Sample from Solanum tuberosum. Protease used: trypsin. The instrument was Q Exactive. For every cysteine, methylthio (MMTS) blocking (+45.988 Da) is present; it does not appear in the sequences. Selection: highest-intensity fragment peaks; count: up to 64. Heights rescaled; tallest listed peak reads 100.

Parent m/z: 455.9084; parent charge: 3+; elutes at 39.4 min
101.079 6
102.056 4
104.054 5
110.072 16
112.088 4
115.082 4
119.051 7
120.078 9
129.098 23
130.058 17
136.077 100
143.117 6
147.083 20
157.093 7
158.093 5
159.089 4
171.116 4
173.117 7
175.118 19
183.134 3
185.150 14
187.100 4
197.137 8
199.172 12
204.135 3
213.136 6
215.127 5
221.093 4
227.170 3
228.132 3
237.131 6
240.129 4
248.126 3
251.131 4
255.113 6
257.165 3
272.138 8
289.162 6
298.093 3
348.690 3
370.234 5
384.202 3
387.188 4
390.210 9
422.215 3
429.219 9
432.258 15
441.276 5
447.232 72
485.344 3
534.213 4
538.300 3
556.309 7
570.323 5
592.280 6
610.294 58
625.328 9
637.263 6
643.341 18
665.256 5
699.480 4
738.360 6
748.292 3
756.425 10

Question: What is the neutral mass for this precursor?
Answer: A neutral mass of 1364.703 Da follows from (m/z − 1.00728) × 3.

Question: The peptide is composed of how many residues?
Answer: 12 residues in total.

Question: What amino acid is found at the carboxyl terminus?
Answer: The residue is arginine (R).

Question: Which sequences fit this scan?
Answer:
* KQLADSLYGTNR (0.99)

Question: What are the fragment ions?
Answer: 112.088 is imm(R-NH3), 120.078 is b2-H2O²⁺, 136.077 is imm(Y), 158.093 is y1-NH3, 175.118 is y1, 221.093 is int YG, 272.138 is y2-NH3, 289.162 is y2, 387.188 is int LADS, 390.210 is y3, 429.219 is y4-H2O, 447.232 is y4, 538.300 is b5-H2O, 556.309 is b5, 592.280 is y5-H2O, 610.294 is y5, 625.328 is b6-H2O, 643.341 is b6, 756.425 is b7

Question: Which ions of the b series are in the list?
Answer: b5, b6 and b7.

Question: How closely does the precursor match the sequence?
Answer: The calculated value is m/z 455.9089, and the resulting error is -1.1 ppm.

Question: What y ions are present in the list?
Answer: y1, y2, y3, y4 and y5.